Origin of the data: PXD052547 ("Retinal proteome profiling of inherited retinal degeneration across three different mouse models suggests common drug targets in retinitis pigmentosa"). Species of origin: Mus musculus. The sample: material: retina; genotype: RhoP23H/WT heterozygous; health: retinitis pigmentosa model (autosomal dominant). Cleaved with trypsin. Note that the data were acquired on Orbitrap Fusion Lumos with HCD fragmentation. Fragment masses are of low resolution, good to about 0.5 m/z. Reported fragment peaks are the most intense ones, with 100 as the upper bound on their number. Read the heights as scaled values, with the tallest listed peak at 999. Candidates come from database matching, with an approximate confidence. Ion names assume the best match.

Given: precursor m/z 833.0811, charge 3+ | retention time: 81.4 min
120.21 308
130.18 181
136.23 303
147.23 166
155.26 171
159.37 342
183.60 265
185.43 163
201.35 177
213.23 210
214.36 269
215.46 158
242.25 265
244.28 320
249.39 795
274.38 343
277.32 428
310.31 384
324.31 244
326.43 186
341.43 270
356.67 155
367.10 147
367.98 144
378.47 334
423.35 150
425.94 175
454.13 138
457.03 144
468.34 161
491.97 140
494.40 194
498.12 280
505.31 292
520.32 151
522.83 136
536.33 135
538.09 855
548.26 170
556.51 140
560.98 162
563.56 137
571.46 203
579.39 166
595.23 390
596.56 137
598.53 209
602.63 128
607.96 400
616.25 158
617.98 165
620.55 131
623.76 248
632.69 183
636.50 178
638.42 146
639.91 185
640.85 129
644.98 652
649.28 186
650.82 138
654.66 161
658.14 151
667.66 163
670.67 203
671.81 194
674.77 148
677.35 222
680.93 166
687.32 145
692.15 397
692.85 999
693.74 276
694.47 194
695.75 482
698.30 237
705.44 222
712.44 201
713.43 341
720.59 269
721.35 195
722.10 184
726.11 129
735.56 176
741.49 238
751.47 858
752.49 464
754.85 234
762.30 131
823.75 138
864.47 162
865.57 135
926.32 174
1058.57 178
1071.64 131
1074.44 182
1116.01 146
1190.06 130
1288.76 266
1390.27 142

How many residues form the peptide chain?
It contains 22 residues.

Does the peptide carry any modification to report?
No.

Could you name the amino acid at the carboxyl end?
Lysine, i.e. K.

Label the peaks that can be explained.
692.85 = y(13)^2; 751.47 = y(7); 538.09 = y(10)^2; 752.49 = y(7) 13C; 595.23 = y(5) or y(11)^2; 274.38 = b(2); 159.37 = imm. W; 120.21 = imm. F; 698.30 = b(5); 694.47 = y(6); 494.40 = y(4); 130.18 = y(1)-NH3; 926.32 = b(7); 147.23 = y(1); 864.47 = y(8)

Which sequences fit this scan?
SWWTHVEMGPPDPILGVTEAFK, probability 99%

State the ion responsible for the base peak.
The ion at m/z 692.85 is y(13)^2, corresponding to the last 13 residues (PPDPILGVTEAFK), charge 2+.

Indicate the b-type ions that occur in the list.
b2, b5 and b7.

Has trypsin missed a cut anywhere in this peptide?
No missed sites.